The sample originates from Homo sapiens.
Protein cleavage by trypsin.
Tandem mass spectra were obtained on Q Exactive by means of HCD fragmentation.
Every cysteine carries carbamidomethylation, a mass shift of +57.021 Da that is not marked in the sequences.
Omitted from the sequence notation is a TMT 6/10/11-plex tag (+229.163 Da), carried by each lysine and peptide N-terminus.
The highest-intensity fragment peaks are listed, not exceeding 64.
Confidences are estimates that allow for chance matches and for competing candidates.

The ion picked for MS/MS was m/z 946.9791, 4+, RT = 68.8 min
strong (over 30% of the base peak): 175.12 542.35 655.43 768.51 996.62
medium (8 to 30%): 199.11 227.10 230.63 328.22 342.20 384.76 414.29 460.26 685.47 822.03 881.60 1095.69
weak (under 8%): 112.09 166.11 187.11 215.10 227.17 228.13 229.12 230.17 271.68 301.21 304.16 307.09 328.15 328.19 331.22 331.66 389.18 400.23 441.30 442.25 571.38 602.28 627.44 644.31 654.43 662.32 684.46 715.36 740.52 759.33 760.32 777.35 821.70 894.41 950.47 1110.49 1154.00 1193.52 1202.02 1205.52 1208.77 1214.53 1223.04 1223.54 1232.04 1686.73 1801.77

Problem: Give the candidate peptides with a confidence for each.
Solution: ALQLILDVLNPETSEDENDRVVVTDDSDERR
Confidence: 99%
Alternatives: nothing close

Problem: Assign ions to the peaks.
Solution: 175.12 [y(1)], 331.22 [y(2)], 166.11 [y(2)(2+)], 460.26 [y(3)], 230.63 [y(3)(2+)], 662.32 [y(5)], 331.66 [y(5)(2+)], 777.35 [y(6)], 389.18 [y(6)(2+)], 602.28 [y(15)(3+)], 1232.04 [y(21)(2+)], 821.70 [y(21)(3+)], 301.21 [b(1)], 414.29 [b(2)], 542.35 [b(3)], 655.43 [b(4)], 768.51 [b(5)], 881.60 [b(6)], 996.62 [b(7)], 1095.69 [b(8)], 1208.77 [b(9)], 442.25 [y(3)-18], 644.31 [y(5)-18], 759.33 [y(6)-18], 760.32 [y(6)-17], 715.36 [y(12)-17(2+)], 894.41 [y(15)-17(2+)], 1110.49 [y(19)-17(2+)], 1223.04 [y(21)-18(2+)], 1223.54 [y(21)-17(2+)], 627.44 [a(4)], 740.52 [a(5)], 187.11 [int. DV-28], 199.11 [int. PE-28], 215.10 [int. DV], 227.10 [int. PE], 227.17 [int. LI], 228.13 [int. LN], 229.12 [int. LD], 328.15 [int. PET], 328.19 [int. LDV], 342.20 [int. ILD], 112.09 [imm. R-17], 230.17 [intact tag], 822.03 [y(21)(3+) M+1]

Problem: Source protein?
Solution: Myb-binding protein 1A (MYBBP1A, Q9BQG0), residues 685 to 715.